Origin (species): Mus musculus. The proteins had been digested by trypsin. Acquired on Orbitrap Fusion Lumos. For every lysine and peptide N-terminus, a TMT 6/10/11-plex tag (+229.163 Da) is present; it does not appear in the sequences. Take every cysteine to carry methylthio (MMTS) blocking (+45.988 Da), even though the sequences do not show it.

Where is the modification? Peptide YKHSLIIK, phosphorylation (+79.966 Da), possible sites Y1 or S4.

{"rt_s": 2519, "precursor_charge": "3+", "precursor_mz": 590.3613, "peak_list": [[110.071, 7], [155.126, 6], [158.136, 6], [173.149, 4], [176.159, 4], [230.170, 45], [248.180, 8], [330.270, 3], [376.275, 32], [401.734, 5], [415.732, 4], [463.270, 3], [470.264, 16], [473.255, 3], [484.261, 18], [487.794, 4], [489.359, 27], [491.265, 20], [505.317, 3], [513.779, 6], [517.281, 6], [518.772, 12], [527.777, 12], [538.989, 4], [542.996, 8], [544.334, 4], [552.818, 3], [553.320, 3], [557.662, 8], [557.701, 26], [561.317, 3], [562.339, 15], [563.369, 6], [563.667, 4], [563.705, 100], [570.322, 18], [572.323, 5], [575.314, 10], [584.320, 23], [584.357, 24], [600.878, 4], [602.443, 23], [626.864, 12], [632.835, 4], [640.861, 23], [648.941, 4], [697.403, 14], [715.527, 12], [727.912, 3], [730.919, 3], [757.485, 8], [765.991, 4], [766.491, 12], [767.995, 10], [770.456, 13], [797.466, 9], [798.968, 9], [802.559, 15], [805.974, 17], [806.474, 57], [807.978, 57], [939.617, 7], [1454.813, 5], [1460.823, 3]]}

The modification is placed on Y1, which gives Y[+79.9663]KHSLIIK. The signal assigned to b3++ at 484.261, y5+ at 802.559 and y6+ at 939.617 is compatible with Y1 and not with S4.

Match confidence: 99%
Interpreted peaks: 376.275: y1+ | 489.359: y2+ | 602.443: y3+ | 715.527: y4+ | 802.559: y5+ | 939.617: y6+ | 648.941: y7++ | 415.732: b2++ | 484.261: b3++ | 527.777: b4++ | 584.320: b5++ | 640.861: b6++ | 697.403: b7++ | 518.772: b4-H2O++ | 575.314: b5-H2O++ | 557.701: prec-H3PO4+++ | 584.357: prec-H2O+++ | 110.071: H immonium | 230.170: tag ion